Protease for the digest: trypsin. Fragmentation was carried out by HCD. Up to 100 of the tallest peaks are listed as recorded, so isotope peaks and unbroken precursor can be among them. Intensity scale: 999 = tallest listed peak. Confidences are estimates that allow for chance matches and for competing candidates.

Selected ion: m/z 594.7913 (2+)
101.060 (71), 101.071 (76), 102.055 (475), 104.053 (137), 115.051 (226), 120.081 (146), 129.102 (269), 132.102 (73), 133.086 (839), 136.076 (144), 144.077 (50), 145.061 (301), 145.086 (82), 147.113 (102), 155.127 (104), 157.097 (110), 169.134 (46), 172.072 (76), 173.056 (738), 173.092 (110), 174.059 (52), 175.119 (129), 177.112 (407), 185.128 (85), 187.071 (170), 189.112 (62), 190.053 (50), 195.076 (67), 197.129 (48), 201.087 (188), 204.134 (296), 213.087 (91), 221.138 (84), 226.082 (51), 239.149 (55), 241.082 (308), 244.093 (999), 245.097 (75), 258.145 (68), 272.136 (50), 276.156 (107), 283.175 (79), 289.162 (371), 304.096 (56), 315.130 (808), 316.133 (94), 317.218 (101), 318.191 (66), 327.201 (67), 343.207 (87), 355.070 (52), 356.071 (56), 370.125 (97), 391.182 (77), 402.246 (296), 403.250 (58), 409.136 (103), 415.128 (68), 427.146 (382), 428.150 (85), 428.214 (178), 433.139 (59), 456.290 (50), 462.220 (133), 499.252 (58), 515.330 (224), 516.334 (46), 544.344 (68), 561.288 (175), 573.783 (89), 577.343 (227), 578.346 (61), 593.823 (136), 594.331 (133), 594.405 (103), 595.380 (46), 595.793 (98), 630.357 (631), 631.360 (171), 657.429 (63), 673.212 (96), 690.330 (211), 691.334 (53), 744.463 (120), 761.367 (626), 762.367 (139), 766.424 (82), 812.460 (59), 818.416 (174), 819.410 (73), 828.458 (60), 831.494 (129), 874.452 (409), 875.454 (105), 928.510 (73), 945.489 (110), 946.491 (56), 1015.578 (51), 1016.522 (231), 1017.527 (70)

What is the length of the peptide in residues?
11 residues in total.

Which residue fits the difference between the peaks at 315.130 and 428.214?
For a gap of 113.084, the match is leucine or isoleucine (L/I), with residue mass 113.084.

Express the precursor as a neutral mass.
The calculation (m/z − 1.00728) × 2 returns 1187.568 Da.

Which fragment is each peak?
* 147.113 = y1
* 276.156 = y2
* 391.182 = y3
* 462.220 = y4
* 561.288 = y5
* 690.330 = y6
* 761.367 = y7
* 874.452 = y8
* 945.489 = y9
* 1016.522 = y10
* 173.056 = b1
* 244.093 = b2
* 315.130 = b3
* 428.214 = b4
* 499.252 = b5
* 129.102 = y1-18
* 258.145 = y2-18
* 226.082 = b2-18
* 145.061 = a1
* 327.201 = AALA internal
* 102.055 = Imm-E
* 174.059 = b1 iso1
* 245.097 = b2 iso1
* 316.133 = b3 iso1
* 691.334 = y6 iso1
* 762.367 = y7 iso1
* 875.454 = y8 iso1
* 946.491 = y9 iso1
* 1017.527 = y10 iso1

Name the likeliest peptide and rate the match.
(+43.01)-EAALAEVADEK
Chance of being right: 99%

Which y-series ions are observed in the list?
y1, y2, y3, y4, y5, y6, y7, y8, y9 and y10.

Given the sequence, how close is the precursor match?
That is an error of +0.9 ppm, since the calculated m/z is 594.7908.

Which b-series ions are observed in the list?
b1, b2, b3, b4 and b5.

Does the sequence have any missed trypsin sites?
None.